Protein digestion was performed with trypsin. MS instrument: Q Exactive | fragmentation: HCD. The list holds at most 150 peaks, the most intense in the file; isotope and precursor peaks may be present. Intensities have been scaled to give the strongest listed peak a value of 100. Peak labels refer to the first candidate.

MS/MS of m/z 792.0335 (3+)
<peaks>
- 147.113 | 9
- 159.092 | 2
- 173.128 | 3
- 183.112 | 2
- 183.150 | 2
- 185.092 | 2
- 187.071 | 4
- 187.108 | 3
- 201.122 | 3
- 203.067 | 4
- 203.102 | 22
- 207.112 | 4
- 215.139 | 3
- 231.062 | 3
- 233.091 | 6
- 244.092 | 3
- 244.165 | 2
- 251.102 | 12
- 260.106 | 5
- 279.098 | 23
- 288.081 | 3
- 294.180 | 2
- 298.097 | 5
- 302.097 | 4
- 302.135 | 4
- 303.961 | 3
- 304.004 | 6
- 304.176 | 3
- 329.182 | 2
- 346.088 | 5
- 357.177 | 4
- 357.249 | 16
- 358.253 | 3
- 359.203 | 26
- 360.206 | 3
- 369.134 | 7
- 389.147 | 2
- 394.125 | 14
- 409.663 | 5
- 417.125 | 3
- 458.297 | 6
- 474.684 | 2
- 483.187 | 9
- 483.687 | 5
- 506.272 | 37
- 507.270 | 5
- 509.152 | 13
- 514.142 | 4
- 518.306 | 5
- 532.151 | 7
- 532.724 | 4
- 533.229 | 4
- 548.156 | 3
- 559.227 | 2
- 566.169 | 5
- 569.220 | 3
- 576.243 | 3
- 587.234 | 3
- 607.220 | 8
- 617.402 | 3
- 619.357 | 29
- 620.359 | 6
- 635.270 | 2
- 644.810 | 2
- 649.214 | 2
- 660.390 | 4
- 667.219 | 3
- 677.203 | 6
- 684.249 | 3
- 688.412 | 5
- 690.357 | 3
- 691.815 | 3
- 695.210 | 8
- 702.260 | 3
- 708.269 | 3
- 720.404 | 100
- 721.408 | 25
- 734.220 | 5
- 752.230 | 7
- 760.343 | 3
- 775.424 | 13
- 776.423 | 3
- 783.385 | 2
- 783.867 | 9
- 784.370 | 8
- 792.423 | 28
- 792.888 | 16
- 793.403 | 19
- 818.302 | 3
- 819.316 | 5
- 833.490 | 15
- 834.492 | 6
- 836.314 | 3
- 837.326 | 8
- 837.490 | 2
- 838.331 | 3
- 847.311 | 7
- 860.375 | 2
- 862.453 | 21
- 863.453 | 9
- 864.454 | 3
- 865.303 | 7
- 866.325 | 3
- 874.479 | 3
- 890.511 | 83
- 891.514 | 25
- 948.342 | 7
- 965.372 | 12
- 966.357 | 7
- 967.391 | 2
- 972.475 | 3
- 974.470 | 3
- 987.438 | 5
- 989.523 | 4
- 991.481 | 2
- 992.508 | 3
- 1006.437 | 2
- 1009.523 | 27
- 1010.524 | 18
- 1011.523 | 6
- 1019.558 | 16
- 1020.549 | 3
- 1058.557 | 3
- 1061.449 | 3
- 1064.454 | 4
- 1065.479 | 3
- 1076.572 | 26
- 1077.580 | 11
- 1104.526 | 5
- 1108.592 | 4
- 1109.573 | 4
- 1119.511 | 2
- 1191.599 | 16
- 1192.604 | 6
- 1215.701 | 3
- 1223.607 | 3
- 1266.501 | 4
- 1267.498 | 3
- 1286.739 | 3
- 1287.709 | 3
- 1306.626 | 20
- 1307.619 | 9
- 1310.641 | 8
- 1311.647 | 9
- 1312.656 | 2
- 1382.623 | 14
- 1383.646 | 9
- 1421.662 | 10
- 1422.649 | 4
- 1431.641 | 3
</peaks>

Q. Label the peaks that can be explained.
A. 1009.523 = y9+ | 862.453 = y8+ | 1010.524 = y9+ M+1 | 357.249 = y3+ | 775.424 = y7+ | 965.372 = b8+ | 1311.647 = y12+ M+1 | 863.453 = y8+ M+1 | 147.113 = y1+ | 607.220 = b5+ | 1310.641 = y12+ | 948.342 = b8-NH3+ | 1011.523 = y9+ M+2 | 458.297 = y4+ | 260.106 = b2+ | 660.390 = y6+ | 1064.454 = b9+ | 1266.501 = b11+ | 1108.592 = y10+ | 358.253 = y3+ M+1 | 1223.607 = y11+ | 776.423 = y7+ M+1 | 1267.498 = b11+ M+1 | 708.269 = b6+ | 864.454 = y8+ M+2 | 992.508 = y9-NH3+ | 389.147 = b3+ | 1312.656 = y12+ M+2

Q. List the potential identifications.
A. MQEAM(+15.99)TQEVSDVFSDTTTPIK
Posterior probability: 0.95

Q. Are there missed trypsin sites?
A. Missed sites: 0.

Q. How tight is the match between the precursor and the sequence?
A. Calculated m/z 792.0311 implies an error of +3.0 ppm.